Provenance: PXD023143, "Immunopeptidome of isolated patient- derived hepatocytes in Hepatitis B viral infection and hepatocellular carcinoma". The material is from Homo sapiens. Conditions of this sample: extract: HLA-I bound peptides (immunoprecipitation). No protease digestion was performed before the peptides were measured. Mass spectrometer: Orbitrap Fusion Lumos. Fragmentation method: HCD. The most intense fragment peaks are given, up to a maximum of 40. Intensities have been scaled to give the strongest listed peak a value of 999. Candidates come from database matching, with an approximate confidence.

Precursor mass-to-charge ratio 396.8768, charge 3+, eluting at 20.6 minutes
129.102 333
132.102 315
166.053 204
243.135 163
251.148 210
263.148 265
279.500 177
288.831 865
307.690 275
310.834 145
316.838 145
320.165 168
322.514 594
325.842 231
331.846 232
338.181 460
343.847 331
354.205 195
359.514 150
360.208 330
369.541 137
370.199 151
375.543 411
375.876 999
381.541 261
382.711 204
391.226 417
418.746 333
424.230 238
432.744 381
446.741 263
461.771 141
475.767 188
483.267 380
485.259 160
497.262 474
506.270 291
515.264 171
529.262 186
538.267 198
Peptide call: RPRDKQM[+15.9949]EL (0.90)
Elemental formula: C48H85N17O16S
Error: +0.4 ppm
Bonds covered: 3 of 8
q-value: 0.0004
Precursor neutral mass: 1187.609 Da
Residues the ladder does not order: R1-D4, K5-Q6, M7-E8
Assignments:
132.10 → y1
243.14 → y2-H2O
263.15 → b4 2+
375.54 → prec-CH4SO 3+
382.71 → b6-NH3 2+
391.23 → b6 2+
529.26 → b8 2+